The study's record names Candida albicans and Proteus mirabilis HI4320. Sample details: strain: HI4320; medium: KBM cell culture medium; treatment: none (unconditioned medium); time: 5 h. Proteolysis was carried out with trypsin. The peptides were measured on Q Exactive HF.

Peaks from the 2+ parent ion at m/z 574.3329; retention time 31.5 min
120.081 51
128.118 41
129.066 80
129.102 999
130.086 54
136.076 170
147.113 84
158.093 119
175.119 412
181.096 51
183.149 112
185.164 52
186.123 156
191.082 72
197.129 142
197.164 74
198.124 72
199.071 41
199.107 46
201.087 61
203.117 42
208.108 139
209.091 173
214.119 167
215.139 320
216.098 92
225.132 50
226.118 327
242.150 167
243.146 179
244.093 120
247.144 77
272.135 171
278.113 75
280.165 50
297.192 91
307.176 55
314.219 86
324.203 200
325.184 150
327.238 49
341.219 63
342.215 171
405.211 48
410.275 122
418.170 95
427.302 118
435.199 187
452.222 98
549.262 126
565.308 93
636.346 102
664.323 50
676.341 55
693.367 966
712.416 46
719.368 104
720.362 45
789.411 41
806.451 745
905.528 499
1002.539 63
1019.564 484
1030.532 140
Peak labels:
175.119: y1
452.222: y3
565.308: y4
636.346: y5
693.367: y6
806.451: y7
905.528: y8
1019.564: y9
243.146: b2
342.215: b3
158.093: y1-NH3
272.135: y2-NH3
435.199: y3-NH3
676.341: y6-NH3
1002.539: y9-NH3
225.132: b2-H2O
226.118: b2-NH3
324.203: b3-H2O
325.184: b3-NH3
314.219: a3
129.066: int GA
186.123: int NV-CO
214.119: int NV
242.150: int IGA
278.113: int YN
341.219: int VIGA
405.211: int GAIY
136.076: immonium Y
Sequence: KNVIGAIYNR
Certainty: 0.99
PTMs: none | Elemental formula: C51H86N16O14 | Monoisotopic mass: 1146.6509 Da | Matched intensity: 60% | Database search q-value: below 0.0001 | Protein match: Nucleoside diphosphate kinase (ndk, B4EZT7) | Position in protein: 17-26 | Neutral mass: 1146.651 Da | Residues the ladder does not order: Y8-N9